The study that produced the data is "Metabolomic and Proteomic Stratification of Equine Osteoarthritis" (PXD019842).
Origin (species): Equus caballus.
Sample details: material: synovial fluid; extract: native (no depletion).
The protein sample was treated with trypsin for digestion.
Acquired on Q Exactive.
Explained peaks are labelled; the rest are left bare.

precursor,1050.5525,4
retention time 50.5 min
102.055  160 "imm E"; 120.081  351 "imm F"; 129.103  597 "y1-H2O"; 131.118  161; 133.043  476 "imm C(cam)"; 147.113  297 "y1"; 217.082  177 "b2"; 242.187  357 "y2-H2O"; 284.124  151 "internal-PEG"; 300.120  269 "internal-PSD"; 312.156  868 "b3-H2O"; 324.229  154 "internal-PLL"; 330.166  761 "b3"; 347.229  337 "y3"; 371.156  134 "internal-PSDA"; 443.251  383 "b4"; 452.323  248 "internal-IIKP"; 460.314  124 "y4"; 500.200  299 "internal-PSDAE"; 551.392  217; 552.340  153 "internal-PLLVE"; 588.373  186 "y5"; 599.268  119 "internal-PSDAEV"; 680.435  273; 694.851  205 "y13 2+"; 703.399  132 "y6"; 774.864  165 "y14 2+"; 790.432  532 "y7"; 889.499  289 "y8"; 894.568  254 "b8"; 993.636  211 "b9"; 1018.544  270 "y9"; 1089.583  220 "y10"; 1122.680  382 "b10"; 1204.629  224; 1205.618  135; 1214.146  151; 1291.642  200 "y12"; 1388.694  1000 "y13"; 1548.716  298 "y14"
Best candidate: DTIIKPLLVEPEGLEKEATFNSLLC[+57.0215]PSDAEVSDQLSLK
Match confidence: 99%
Competing matches: none close
Modified residues: carbamidomethylation on C25 | Calculated mass: 4198.1607 Da | Cleavages seen: 18 of 37 | Source protein: Alpha-2-macroglobulin (A2M, F6RI47) | Protein positions: 900-937 | Observed mass: 4198.181 Da | Order not shown by the fragments: D1-T2, K5-L8, P11-L24, S27-D28, S36-L37